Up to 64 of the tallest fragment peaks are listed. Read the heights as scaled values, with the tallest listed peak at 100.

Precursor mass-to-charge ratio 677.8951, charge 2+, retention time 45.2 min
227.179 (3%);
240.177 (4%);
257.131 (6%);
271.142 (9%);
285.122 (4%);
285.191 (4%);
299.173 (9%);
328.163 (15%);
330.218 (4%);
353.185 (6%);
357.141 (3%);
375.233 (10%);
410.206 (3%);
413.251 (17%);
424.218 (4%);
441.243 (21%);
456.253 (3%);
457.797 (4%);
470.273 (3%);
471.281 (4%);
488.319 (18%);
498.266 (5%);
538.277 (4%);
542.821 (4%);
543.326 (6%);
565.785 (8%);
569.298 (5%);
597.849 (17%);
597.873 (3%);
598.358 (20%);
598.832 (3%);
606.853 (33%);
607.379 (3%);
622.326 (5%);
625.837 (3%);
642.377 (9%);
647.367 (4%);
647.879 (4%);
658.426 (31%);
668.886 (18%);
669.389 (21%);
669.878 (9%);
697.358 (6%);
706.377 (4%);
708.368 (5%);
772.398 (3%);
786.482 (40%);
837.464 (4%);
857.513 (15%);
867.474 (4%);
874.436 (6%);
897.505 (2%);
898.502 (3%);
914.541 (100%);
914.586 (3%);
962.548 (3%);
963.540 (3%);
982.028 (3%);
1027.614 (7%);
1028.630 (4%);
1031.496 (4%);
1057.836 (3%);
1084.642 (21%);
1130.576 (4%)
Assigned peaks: 375.233 is y3, 488.319 is y4, 658.426 is y6, 786.482 is y7, 857.513 is y8, 914.541 is y9, 1027.614 is y10, 1084.642 is y11, 542.821 is y11^2, 606.853 is y12^2, 642.377 is y13^2, 271.142 is b3, 328.163 is b4, 441.243 is b5, 498.266 is b6, 569.298 is b7, 697.358 is b8, 867.474 is b10, 897.505 is y9-17, 597.849 is y12-18^2, 424.218 is b5-17, 962.548 is b11-18, 963.540 is b11-17, 413.251 is a5, 470.273 is a6, 668.886 is prec-18^2, 669.389 is prec-17^2
What it could be:
- AAQGLGAQGLLLSR (very strong, 99%)
Mods: none | Chemical formula: C58H103N19O18 | Calculated monoisotopic mass: 1353.7728 Da | Precursor error: +2.1 ppm | Bond coverage: 10 of 13 | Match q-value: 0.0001 | Protein match: 2-hydroxyacyl-CoA lyase 2 (ILVBL, A6QQT9) | Species: Bos taurus

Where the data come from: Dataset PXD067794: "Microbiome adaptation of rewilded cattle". The origin of the sample is Bos taurus. The sample was digested using trypsin. Tandem mass spectra were obtained on timsTOF Pro.